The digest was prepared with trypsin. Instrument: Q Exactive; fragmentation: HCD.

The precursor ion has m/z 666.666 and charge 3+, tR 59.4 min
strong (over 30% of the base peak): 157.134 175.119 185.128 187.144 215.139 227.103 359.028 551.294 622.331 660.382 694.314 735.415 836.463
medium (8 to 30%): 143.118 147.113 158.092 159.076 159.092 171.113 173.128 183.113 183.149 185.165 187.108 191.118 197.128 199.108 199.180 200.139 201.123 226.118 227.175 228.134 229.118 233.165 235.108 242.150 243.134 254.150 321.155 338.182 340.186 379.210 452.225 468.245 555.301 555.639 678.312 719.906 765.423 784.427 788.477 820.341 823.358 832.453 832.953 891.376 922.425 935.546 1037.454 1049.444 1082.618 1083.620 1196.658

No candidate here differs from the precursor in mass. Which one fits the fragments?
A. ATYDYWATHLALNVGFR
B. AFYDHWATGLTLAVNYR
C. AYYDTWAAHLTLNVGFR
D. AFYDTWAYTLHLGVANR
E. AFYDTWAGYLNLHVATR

B = AFYDHWATGLTLAVNYR.

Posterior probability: 98%
Identified fragments:
158.092 y1-NH3+
159.092 W immonium
175.119 y1+
191.118 a2+
321.155 y2-NH3+
338.182 y2+
452.225 y3+
551.294 y4+
622.331 y5+
735.415 y6+
820.341 b6+
836.463 y7+
891.376 b7+
1049.444 b9+